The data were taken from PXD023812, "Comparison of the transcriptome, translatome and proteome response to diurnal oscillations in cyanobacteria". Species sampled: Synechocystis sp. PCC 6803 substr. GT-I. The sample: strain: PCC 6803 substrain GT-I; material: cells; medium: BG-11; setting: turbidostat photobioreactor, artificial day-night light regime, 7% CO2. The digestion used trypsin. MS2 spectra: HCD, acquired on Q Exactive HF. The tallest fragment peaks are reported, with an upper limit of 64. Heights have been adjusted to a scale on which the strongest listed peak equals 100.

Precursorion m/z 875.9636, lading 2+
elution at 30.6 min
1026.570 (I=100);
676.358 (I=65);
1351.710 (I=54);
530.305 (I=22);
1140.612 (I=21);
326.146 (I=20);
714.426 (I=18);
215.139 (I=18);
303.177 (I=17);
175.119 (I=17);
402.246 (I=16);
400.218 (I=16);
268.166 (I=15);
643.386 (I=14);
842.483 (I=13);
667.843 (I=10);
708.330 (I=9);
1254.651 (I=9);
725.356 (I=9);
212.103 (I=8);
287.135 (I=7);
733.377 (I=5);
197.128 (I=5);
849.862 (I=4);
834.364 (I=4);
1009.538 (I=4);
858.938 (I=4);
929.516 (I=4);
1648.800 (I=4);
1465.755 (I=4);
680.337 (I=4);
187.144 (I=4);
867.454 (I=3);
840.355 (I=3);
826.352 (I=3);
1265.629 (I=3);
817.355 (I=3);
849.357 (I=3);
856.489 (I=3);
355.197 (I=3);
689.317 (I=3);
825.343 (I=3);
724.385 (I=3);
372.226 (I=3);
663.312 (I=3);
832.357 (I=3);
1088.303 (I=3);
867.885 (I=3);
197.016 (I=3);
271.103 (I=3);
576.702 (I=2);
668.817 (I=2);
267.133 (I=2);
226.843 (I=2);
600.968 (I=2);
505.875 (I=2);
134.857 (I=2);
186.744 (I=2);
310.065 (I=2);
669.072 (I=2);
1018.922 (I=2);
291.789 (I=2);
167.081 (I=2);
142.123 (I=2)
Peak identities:
175.119  y1
303.177  y2
402.246  y3
530.305  y4
643.386  y5
714.426  y6
842.483  y7
929.516  y8
1026.570  y9
1140.612  y10
1254.651  y11
1351.710  y12
676.358  y12++
1465.755  y13
733.377  y13++
215.139  b2
400.218  b4
725.356  b7
1009.538  y9-NH3
667.843  y12-NH3++
197.128  b2-H2O
268.166  b3-H2O
708.330  b7-NH3
187.144  a2
372.226  a4
867.454  precursor-NH3++
212.103  internal NP
287.135  internal TAN
326.146  internal NPN
Best match: ITANPNNPSQAIQVQR - very high
Mods: none; Mass error: +0.3 ppm; Bonds covered: 14 of 15; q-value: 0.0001; Source protein: Slr2015 protein (slr2015, P73235); Protein positions: 85-100; Residues whose order the peaks leave open: I1-T2